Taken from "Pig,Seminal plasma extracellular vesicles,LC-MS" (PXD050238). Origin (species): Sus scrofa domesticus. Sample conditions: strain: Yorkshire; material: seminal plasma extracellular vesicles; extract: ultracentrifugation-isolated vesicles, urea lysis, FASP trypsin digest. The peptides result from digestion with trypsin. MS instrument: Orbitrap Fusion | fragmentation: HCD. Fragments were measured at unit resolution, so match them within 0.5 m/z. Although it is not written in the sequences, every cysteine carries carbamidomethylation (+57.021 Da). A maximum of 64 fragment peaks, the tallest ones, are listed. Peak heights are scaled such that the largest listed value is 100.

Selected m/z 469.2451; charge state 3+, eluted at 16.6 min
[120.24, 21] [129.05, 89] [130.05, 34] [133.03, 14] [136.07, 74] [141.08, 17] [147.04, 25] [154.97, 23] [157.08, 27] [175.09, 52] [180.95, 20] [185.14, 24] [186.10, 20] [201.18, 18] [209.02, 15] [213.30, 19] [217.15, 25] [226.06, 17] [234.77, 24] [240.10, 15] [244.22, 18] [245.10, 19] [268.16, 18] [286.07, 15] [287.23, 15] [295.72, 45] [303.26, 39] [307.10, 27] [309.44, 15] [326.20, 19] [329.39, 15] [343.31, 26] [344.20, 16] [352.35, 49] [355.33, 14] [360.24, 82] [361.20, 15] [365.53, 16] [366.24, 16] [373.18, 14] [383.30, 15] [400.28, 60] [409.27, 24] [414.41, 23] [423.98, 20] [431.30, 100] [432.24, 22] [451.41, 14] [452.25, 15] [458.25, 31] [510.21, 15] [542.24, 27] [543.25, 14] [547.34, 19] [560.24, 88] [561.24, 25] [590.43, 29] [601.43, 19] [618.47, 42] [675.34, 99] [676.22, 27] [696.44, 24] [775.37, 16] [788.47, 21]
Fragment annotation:
431.30,y4
675.34,y6
560.24,y5
360.24,y3
400.28,b3
175.09,y1
618.47,b5
303.26,y2
590.43,a5
676.22,y6 isotope
432.24,y4 isotope
120.24,F immonium
788.47,y7
423.98,b7++
547.34,b4
366.24,b6++
361.20,y3 isotope
Shortlist: {"KRN[Deamidated]FALDEAGQR": 0.98}
Elemental formula: C59H96N20O20
Monoisotopic mass: 1404.7110 Da
Intensity explained: 41%
Backbone bonds with an ion: 9 of 11
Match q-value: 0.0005
Measured neutral mass: 1404.713 Da